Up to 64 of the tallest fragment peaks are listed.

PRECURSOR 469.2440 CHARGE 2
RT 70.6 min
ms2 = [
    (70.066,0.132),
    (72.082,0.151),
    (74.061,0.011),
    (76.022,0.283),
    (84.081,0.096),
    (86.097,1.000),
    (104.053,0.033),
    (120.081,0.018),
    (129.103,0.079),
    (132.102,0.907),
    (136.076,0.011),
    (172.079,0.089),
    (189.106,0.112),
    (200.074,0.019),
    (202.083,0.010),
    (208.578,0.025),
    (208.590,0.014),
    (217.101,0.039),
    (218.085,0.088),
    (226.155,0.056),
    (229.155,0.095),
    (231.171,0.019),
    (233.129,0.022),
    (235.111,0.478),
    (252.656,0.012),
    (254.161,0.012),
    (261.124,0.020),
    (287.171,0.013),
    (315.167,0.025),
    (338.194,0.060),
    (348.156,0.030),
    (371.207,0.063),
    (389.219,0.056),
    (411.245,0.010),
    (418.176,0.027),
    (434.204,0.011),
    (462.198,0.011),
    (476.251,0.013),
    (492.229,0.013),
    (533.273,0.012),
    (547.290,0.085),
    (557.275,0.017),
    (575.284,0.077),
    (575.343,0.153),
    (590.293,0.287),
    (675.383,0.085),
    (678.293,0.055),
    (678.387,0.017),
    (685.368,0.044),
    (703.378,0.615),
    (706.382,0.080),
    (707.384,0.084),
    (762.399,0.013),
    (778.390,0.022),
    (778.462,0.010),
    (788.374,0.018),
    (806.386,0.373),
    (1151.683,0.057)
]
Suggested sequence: KPYSGGLCL
P(correct): 99%
Mods: none; Elemental formula: C42H68N10O12S; Mass error: -0.5 ppm; Matched intensity: 72%; Bonds covered: 7 of 8; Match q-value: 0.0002; Protein: Protein FAM53C (FAM53C, Q9NYF3); Residues: 308-316; Organism: Homo sapiens; Measured neutral mass: 936.473 Da; Stretches of unproven order: K1-P2
Annotation: 86.097 L/I immonium, 132.102 y1, 703.378 b7, 235.111 y2, 806.386 b8, 590.293 b6, 70.066 P immonium, 84.081 K-17 immonium, 675.383 a7, 575.284 internal PYSGGL, 371.207 b3-18, 389.219 b3, 226.155 b2, 685.368 b7-18, 217.101 y2-18, 348.156 internal PYS, 315.167 internal SGGL, 233.129 internal PY-28, 778.390 a8, 261.124 internal PY, 788.374 b8-18, 476.251 b4, 533.273 b5, 462.198 internal PYSGG, 136.076 Y immonium, 202.083 internal SGG

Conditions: The sample under study is from Homo sapiens. The peptides were analyzed without enzymatic digestion. Source instrument: Q Exactive HF.